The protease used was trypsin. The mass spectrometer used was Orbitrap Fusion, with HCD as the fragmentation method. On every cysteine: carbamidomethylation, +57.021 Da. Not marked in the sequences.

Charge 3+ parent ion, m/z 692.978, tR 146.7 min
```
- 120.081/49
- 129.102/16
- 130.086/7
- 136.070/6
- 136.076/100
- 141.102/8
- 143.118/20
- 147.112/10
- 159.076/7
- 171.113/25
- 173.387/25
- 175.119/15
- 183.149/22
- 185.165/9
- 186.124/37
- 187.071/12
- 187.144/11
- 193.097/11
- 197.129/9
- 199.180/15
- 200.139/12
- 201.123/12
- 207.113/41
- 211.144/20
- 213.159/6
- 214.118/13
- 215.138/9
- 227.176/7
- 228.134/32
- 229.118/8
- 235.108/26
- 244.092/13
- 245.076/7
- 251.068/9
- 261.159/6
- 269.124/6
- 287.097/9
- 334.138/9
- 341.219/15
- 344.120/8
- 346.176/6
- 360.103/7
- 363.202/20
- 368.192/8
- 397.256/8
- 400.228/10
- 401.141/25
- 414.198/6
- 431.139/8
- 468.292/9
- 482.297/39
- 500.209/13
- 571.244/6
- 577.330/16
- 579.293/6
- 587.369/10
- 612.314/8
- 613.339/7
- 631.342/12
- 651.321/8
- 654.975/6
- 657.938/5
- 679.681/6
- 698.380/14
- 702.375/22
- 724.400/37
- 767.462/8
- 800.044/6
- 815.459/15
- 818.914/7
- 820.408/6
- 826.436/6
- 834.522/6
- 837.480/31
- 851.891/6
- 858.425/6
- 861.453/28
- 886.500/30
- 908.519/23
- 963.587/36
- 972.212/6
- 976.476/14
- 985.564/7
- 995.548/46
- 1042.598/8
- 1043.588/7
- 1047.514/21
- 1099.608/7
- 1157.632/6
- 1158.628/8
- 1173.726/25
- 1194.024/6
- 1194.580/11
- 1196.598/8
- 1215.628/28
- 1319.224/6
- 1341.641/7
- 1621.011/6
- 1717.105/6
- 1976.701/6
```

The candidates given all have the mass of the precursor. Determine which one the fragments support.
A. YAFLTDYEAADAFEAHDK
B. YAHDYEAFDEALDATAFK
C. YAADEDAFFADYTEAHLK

Answer: C

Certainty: near certain
Labelled peaks:
120.081,imm(F)
129.102,y1-H2O
130.086,y1-NH3
136.076,imm(Y)
147.112,y1
207.113,a2
235.108,b2
334.138,internal DAF
360.103,internal DED
397.256,y3
431.139,internal ADED
468.292,y4
698.380,y6
861.453,y7
976.476,y8
1047.514,y9
1194.580,y10
1341.641,y11